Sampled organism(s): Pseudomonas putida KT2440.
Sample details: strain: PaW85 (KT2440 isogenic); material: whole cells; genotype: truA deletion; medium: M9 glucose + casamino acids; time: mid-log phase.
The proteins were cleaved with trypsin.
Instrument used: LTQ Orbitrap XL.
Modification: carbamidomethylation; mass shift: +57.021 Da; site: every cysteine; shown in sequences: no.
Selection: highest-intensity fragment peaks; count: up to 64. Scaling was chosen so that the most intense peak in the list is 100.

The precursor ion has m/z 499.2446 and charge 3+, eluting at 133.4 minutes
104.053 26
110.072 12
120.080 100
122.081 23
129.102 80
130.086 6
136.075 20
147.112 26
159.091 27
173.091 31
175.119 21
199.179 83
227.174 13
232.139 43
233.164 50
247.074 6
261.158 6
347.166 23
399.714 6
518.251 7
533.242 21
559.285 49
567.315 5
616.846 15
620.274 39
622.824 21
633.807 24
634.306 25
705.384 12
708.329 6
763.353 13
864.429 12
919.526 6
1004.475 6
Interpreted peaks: 175.12 (y1 +R) | 232.14 (y2 +G) | 347.17 (y3 +D) | 533.24 (y4 +W) | 620.27 (y5 +S) | 1004.48 (y9) | 763.35 (b7) | 173.09 (a2) | 136.08 (immonium Y) | 159.09 (immonium W)
Candidate: AEYKVGDISWDGR
Confidence: high, 99%
PTMs: none | Molecular formula: C66H98N18O22 | Theoretical neutral mass: 1494.7103 Da | Mass error: +1.1 ppm | Share of listed intensity explained: 28% | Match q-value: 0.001 | Protein: DUF945 domain-containing protein (PP_1230, Q88NH9) | Position in protein: 281-293 | Organism: Pseudomonas putida | Residues the ladder does not order: A1-K4, V5-D7